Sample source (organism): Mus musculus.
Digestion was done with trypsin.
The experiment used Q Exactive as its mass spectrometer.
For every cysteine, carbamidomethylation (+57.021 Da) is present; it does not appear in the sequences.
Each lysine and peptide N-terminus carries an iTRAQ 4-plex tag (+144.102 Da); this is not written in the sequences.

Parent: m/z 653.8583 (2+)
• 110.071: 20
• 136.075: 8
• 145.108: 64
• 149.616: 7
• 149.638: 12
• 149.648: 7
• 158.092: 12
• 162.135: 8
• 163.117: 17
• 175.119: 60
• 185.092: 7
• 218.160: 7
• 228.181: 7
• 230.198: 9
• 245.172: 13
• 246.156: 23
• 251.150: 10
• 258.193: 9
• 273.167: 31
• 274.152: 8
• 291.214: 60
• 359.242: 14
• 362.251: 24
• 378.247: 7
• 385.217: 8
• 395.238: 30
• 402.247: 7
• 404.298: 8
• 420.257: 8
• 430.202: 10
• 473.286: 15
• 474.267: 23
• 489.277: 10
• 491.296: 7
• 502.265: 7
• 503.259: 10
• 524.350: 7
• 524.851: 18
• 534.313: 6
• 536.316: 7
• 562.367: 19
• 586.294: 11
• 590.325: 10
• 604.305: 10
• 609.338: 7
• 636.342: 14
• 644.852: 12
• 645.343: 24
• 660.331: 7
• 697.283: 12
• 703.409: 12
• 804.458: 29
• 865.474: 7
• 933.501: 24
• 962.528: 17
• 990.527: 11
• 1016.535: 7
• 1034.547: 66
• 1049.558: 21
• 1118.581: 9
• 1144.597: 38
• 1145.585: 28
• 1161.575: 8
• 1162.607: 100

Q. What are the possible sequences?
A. QTETLTSNLR
Estimated probability: 99%

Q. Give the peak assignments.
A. y9 at 1034.547, tag ion at 145.108, y1 at 175.119, b1 at 273.167, y7 at 804.458, y8 at 933.501, parent-NH3++ at 645.343, a1 at 245.172, y1-NH3 at 158.092, parent-H2O++ at 644.852, y6 at 703.409, b4-H2O at 586.294, b3 at 503.259, y5 at 590.325, y4 at 489.277, b4 at 604.305, y3-NH3 at 385.217, y9-H2O at 1016.535, y3 at 402.247